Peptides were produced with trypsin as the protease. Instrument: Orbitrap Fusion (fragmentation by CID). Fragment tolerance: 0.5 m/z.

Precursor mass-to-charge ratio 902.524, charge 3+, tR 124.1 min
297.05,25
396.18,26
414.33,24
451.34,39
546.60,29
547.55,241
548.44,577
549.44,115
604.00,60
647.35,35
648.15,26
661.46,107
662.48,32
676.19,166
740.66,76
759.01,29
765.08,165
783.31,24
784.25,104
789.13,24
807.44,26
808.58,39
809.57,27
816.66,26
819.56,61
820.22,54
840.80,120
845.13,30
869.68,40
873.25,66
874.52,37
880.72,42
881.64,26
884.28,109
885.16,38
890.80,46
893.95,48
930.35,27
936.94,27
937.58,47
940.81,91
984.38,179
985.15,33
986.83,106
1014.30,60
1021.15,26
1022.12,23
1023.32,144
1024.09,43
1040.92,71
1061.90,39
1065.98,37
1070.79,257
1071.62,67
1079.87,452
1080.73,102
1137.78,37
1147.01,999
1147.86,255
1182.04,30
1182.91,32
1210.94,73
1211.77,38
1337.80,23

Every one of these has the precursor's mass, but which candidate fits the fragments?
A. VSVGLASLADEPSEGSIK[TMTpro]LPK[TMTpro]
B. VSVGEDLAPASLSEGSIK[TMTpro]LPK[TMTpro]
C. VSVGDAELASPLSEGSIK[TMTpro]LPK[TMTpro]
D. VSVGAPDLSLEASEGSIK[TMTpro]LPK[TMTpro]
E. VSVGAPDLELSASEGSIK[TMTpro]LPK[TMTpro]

D - VSVGAPDLSLEASEGSIK[TMTpro]LPK[TMTpro]. b and y ions with a match: 13 for A, 15 for B, 14 for C, 20 for D and 18 for E.

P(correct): 99%
Peak labels:
| m/z | ion |
|---|---|
| 451.34 | y1 |
| 548.44 | y2 |
| 661.46 | y3 |
| 547.55 | y4^2 |
| 676.19 | y7^2 |
| 784.25 | y9^2 |
| 819.56 | y10^2 |
| 884.28 | y11^2 |
| 940.81 | y12^2 |
| 984.38 | y13^2 |
| 1040.92 | y14^2 |
| 1147.01 | y16^2 |
| 765.08 | y16^3 |
| 1210.94 | y18^2 |
| 840.80 | y19^3 |
| 414.33 | b5 |
| 1023.32 | b18^2 |
| 1079.87 | b19^2 |
| 396.18 | b5-H2O |
| 1070.79 | b19-H2O^2 |
| 549.44 | y2+i |
| 662.48 | y3+i |